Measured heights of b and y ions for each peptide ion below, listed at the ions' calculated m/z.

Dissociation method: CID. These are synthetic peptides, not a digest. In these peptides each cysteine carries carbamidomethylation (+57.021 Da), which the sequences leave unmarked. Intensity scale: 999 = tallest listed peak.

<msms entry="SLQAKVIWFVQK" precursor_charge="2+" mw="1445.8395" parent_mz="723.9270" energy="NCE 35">
<mzs>201.12 275.17 329.18 370.74 374.24 400.22 460.27 463.78 521.31 524.32 528.31 537.31 559.84 586.84 623.87 627.38 680.41 707.39 740.47 820.47 919.54 926.55 1047.64 1073.61 1118.67 1172.68 1246.73 1300.74</mzs>
<intensities>1 115 186 1 146 265 2 10 437 49 147 41 31 26 317 454 91 726 336 852 999 300 423 252 432 381 85 148</intensities>
<annotation>"b2+" "y2+" "b3+" "b7++" "y3+" "b4+" "y7++" "b8++" "y4+" "y8++" "b5+" "b9++" "y9++" "b10++" "y10++" "b6+" "y11++" "y5+" "b7+" "y6+" "y7+" "b8+" "y8+" "b9+" "y9+" "b10+" "y10+" "b11+"</annotation>
</msms>

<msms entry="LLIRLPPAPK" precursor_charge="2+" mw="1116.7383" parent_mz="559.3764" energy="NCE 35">
<mzs>227.18 244.17 255.16 305.23 315.20 340.26 353.75 389.75 402.28 412.26 437.80 446.29 486.32 496.36 509.31 609.44 622.39 706.50 778.49 803.55 874.59 891.58 971.64 1004.66</mzs>
<intensities>44 288 1 1 10 15 26 8 20 41 36 75 26 111 180 159 62 39 38 14 999 98 8 7</intensities>
<annotation>"b2+" "y2+" "y5++" "b5++" "y3+" "b3+" "b6++" "y7++" "b7++" "y4+" "b8++" "y8++" "b9++" "b4+" "y5+" "b5+" "y6+" "b6+" "y7+" "b7+" "b8+" "y8+" "b9+" "y9+"</annotation>
</msms>

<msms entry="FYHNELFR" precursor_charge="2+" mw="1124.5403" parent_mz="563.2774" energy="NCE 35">
<mzs>175.12 311.14 322.19 346.15 408.21 435.27 448.20 476.22 489.74 678.36 691.28 804.37 815.42 951.44 978.48</mzs>
<intensities>14 25 32 13 999 62 133 2 154 300 34 26 247 29 9</intensities>
<annotation>"y1+" "b2+" "y2+" "b5++" "y6++" "y3+" "b3+" "b7++" "y7++" "y5+" "b5+" "b6+" "y6+" "b7+" "y7+"</annotation>
</msms>

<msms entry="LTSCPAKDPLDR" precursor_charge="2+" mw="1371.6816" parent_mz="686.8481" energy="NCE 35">
<mzs>215.14 290.15 302.17 372.21 379.70 403.23 437.21 456.25 462.20 500.28 536.27 542.28 559.25 579.78 599.79 615.31 630.29 630.31 743.40 758.39 814.44 873.41 911.49 970.47 1071.53 1083.55 1158.56 1198.58 1259.60</mzs>
<intensities>12 7 2 5 2 3 2 47 19 999 62 4 7 138 7 74 42 42 36 25 24 627 296 2 16 7 26 69 1</intensities>
<annotation>"b2+" "y2+" "b3+" "y6++" "b7++" "y3+" "b8++" "y8++" "b4+" "y4+" "y9++" "b10++" "b5+" "y10++" "b11++" "y5+" "b6+" "y11++" "y6+" "b7+" "y7+" "b8+" "y8+" "b9+" "y9+" "b10+" "y10+" "b11+" "y11+"</annotation>
</msms>

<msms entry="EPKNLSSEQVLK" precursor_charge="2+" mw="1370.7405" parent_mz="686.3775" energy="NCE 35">
<mzs>227.10 260.20 355.20 359.27 443.22 452.26 469.24 487.32 509.28 556.78 573.33 582.32 613.32 616.37 621.86 669.36 703.40 756.39 790.43 885.43 903.51 1013.49 1017.56 1112.56 1145.65 1225.64</mzs>
<intensities>4 34 18 22 7 19 24 52 16 36 337 28 37 73 999 170 53 27 151 4 102 1 149 17 10 67</intensities>
<annotation>"b2+" "y2+" "b3+" "y3+" "b8++" "y8++" "b4+" "y4+" "y9++" "b10++" "y10++" "b5+" "b11++" "y5+" "y11++" "b6+" "y6+" "b7+" "y7+" "b8+" "y8+" "b9+" "y9+" "b10+" "y10+" "b11+"</annotation>
</msms>

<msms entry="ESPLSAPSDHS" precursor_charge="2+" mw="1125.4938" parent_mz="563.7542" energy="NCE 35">
<mzs>217.08 243.11 307.13 314.13 358.14 407.19 427.22 445.17 455.72 499.23 511.23 514.25 542.22 585.29 613.26 682.34 700.29 769.37 813.37 884.40 910.43 997.46 1021.46</mzs>
<intensities>23 16 1 7 20 5 59 36 977 22 48 88 999 134 482 48 410 14 23 13 84 1 2</intensities>
<annotation>"b2+" "y2+" "y6++" "b3+" "y3+" "y8++" "b4+" "y4+" "y9++" "y10++" "b10++" "b5+" "y5+" "b6+" "y6+" "b7+" "y7+" "b8+" "y8+" "b9+" "y9+" "y10+" "b10+"</annotation>
</msms>

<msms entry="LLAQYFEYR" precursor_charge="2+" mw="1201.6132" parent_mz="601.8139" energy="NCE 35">
<mzs>175.12 227.18 298.21 307.65 338.18 389.18 426.27 453.21 467.22 488.73 545.27 589.33 614.29 736.40 777.36 865.45 905.42 976.45 1028.51 1089.54</mzs>
<intensities>11 269 90 1 197 3 115 23 157 188 65 166 379 67 559 64 306 999 31 32</intensities>
<annotation>"y1+" "b2+" "b3+" "y4++" "y2+" "y5++" "b4+" "y6++" "y3+" "y7++" "y8++" "b5+" "y4+" "b6+" "y5+" "b7+" "y6+" "y7+" "b8+" "y8+"</annotation>
</msms>